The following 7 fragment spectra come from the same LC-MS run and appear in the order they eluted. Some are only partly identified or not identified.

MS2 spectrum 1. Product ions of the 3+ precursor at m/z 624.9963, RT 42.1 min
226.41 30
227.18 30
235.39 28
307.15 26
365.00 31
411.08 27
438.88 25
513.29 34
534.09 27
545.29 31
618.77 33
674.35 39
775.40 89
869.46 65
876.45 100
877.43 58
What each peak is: y5 674.35, y6 +T 775.40, y7 +T 876.45, b4 513.29, b7 +LQD 869.46
Likeliest peptide: LRQDLQDKTTEEQLR - good
Theoretical neutral mass: 1871.9701 Da
Explained intensity: 49%
Bond coverage: 5 of 14
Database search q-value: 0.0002
From protein: Nucleoprotein TPR (Tpr, F6ZDS4)
Neutral mass: 1871.967 Da

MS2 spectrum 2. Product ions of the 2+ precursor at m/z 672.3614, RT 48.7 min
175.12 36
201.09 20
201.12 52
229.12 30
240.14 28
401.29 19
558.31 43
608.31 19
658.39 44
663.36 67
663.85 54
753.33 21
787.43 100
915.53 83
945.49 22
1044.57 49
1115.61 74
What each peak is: y1 +R 175.12, y3 +LL 401.29, y5 +QE 658.39, y6 +E 787.43, y7 +K 915.53, y8 +E 1044.57, y9 +A 1115.61, y9^2+ 558.31, b2 +EV 229.12, a2 201.12, prec-18^2+ 663.36, prec-17^2+ 663.85, int AE 201.09
Likeliest peptide: EVAEKEQELLR - firm
Theoretical neutral mass: 1342.7092 Da
Explained intensity: 88%
Bond coverage: 7 of 10
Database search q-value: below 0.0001
From protein: Guanylate-binding protein 9 (Gbp9, Q8BTS3)
Neutral mass: 1342.708 Da

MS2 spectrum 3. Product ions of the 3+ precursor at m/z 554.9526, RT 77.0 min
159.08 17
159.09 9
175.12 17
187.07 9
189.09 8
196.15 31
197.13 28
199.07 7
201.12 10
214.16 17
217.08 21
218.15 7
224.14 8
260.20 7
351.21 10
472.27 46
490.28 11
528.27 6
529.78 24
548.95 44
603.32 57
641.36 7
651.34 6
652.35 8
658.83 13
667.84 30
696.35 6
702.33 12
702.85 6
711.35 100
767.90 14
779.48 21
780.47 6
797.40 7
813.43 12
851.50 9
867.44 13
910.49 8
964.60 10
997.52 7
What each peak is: y1 +R 175.12, y5^2+ 351.21, y7^2+ +IE 472.27, y8^2+ +D 529.78, y9^2+ +F 603.32, y10^2+ +E 667.84, y11^2+ +S 711.35, y12^2+ +L 767.90, y4-17 528.27, y6-17 813.43, y10-18^2+ 658.83, y11-17^2+ 702.85, b2-18 224.14, a2 214.16, prec-18^3+ 548.95, int SE-28 189.09, int SE-18 199.07, int LS 201.12, int SE 217.08
Likeliest peptide: QLSEFDIEREQLR - firm
Theoretical neutral mass: 1661.8373 Da
Explained intensity: 65%
Bond coverage: 8 of 12
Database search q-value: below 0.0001
From protein: CTTNBP2 N-terminal-like protein (Cttnbp2nl, Q99LJ0)
Neutral mass: 1661.836 Da

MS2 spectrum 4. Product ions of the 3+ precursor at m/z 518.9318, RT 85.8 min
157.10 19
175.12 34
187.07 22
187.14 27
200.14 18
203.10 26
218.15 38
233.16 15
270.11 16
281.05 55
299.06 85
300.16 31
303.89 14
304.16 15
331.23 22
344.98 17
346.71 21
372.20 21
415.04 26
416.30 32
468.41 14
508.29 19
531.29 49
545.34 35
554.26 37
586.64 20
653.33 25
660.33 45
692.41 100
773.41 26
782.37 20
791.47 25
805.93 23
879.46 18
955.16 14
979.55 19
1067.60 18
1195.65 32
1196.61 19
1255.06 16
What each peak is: y1 +R 175.12, y2 +E 304.16, y4 +NL 531.29, y5 +E 660.33, y6 +L 773.41, b4 554.26, b5 +V 653.33, b6 +E 782.37
Likeliest peptide: KFYDVELENLER - firm
Theoretical neutral mass: 1553.7726 Da
Explained intensity: 22%
Bond coverage: 7 of 11
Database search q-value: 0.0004
From protein: Serine/threonine-protein kinase 10 (Stk10, O55098)
Neutral mass: 1553.774 Da
Apparently also in the isolation window: TTIFTDAKESSTVFELKR (4+, m/z 519.03): b2 203.10, y3 416.30, y4 545.34, y5 692.41, y6 791.47, y8 979.55

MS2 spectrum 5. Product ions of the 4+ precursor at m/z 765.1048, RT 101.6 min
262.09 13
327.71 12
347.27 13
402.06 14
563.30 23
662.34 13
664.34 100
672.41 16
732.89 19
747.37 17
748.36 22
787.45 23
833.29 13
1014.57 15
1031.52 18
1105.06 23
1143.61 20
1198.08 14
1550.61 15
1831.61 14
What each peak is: y5 672.41, y6 +D 787.45, y8 +NL 1014.57, y9 +E 1143.61, b2 +M(ox)N 262.09, y9-18^2+ 563.30, b7-17 833.29
Likeliest peptide: M(ox)NESDAWFEEKQQQFENLDQQLRK - tentative
Neutral mass: 3056.390 Da

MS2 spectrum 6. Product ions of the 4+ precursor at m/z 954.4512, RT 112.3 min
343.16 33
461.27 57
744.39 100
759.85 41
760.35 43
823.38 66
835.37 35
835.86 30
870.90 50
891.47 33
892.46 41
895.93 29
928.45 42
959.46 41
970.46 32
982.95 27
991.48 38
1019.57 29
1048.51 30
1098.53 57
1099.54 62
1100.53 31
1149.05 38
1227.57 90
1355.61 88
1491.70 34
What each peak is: y5 461.27, y8 +PAD 744.39, y9 +F 891.47, y10 +K 1019.57, y15^2+ 835.37, y16^2+ +A 870.90, y18^2+ +QI 991.48, y21^2+ +TTI 1149.05, b3 +DLN 343.16, b8 970.46, b9 +Q 1098.53, b10 +E 1227.57, b11 +Q 1355.61, b12^2+ +Y 759.85, y18-17^2+ 982.95, b12^2+ isotope 760.35, b9 isotope 1099.54
Likeliest peptide: DLNLERDNQEQYTTIQIANMM(ox)EEKFPADSGLGK - tentative / DLNLERDNQEQYTTIQIANM(ox)MEEKFPADSGLGK - tentative
Neutral mass: 3813.776 Da

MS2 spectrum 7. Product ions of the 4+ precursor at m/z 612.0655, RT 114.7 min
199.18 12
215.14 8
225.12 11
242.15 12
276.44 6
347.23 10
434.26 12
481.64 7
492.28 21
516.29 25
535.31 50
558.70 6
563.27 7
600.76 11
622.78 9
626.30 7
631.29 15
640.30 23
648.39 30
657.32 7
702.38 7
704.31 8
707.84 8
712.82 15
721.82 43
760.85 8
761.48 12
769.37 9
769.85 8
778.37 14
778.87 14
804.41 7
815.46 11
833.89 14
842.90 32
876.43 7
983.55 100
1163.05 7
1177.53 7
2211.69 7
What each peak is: y3 +SIK 347.23, y4 +S 434.26, y5 +T 535.31, y6 +I 648.39, y7 +I 761.48, b10^2+ 640.30, b11^2+ +Y 721.82, b12^2+ +I 778.37, b13^2+ +E 842.90, b2-18 225.12, b10-18^2+ 631.29, b11-18^2+ 712.82, b12-18^2+ 769.37, b12-17^2+ 769.85, b13-18^2+ 833.89, a2 215.14, b12^2+ isotope 778.87
Likeliest peptide: EIHQDWANREYIEIITSSIK - good
Theoretical neutral mass: 2444.2336 Da
Explained intensity: 51%
Bond coverage: 8 of 19
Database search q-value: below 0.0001
From protein: Protein BRICK1 (Brk1, Q91VR8)
Neutral mass: 2444.233 Da
Apparently also in the isolation window: LQPALWPFPR (2+, m/z 612.85): b2 242.15, y4 516.29, y5 702.38, y6 815.46, y8 983.55

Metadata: Organism of origin: Mus musculus. Proteolysis: trypsin. Note that the data were acquired on Orbitrap Exploris 480 with HCD fragmentation.